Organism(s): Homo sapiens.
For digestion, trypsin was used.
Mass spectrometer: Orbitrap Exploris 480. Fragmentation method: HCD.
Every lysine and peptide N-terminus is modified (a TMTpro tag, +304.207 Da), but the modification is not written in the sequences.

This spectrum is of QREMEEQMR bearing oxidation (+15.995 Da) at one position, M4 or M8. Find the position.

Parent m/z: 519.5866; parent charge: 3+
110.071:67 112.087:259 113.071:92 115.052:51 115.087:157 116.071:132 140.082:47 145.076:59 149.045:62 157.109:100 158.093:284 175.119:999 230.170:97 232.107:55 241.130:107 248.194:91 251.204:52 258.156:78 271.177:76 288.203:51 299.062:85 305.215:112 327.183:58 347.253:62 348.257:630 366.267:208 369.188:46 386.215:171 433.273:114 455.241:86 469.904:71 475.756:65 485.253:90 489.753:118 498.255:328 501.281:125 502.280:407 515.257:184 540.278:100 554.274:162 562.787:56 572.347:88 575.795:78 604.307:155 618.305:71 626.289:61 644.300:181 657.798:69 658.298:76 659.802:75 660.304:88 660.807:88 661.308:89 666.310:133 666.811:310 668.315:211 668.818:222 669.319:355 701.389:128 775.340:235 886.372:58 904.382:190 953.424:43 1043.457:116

M8 is the modified position, so the peptide reads QREMEEQM[+15.9949]R. Take b5(2+) at 489.753, b6(2+) at 554.274 and b7(2+) at 618.305: this evidence fits M8 and not M4.

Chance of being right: 98%
Assignments:
* 112.09 = R-NH3 immonium
* 157.11 = y1-H2O
* 158.09 = y1-NH3
* 175.12 = y1
* 258.16 = y2-CH4SO
* 305.22 = intact tag
* 386.22 = y3-CH4SO
* 433.27 = b1
* 489.75 = b5(2+)
* 498.26 = p-CH4SO(3+)
* 515.26 = y4-CH4SO
* 554.27 = b6(2+)
* 572.35 = b2-NH3
* 618.31 = b7(2+)
* 644.30 = y5-CH4SO
* 701.39 = b3-NH3
* 775.34 = y6-CH4SO
* 904.38 = y7-CH4SO